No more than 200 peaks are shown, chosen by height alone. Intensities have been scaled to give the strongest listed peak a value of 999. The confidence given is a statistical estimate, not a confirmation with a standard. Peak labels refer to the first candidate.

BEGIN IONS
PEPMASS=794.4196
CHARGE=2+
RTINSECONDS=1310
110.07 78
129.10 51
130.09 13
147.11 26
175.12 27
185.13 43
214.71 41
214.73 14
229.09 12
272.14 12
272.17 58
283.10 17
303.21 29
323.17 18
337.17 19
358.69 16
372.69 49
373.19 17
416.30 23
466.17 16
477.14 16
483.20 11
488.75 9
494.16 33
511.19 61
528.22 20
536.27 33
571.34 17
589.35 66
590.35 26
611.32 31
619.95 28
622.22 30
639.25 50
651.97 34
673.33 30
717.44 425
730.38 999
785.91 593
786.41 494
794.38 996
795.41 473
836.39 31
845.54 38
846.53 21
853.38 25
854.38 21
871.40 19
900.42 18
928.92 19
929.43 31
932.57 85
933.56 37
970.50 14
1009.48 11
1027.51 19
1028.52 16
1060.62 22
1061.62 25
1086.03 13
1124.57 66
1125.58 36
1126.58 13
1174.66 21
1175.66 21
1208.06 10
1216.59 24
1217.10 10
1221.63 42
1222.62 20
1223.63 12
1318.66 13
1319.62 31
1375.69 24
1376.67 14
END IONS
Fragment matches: 147.11: y1, 303.21: y2, 416.30: y3, 717.44: y6, 845.54: y7, 932.57: y8, 1060.62: y9, 1174.66: y10, 528.22: b5, 871.40: b8, 129.10: y1-H2O, 130.09: y1-NH3, 283.10: b3-NH3, 511.19: b5-NH3, 639.25: b6-NH3, 853.38: b8-H2O, 785.91: p-NH3²⁺, 229.09: int(NN), 786.41: p-NH3²⁺ 13C, 854.38: b8-H2O 13C, 933.56: y8 13C, 1061.62: y9 13C, 1175.66: y10 13C
Assignment: QGNNNQSKPGFLRK - 99%
Mods: none
Theoretical neutral mass: 1586.8277 Da
Precursor mass error: -1.9 ppm
Bond coverage: 8 of 13
Protein match: RNA-binding protein 27 (Rbm27, Q5SFM8)
Residues: 581-594
Measured neutral mass: 1586.825 Da

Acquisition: The sample was taken from Mus musculus. Recorded for this sample: material: nuclear extract; extract: GFP-trap immunoprecipitate. Proteins were digested with trypsin. Tandem mass spectra were obtained on Q Exactive HF-X by means of HCD fragmentation.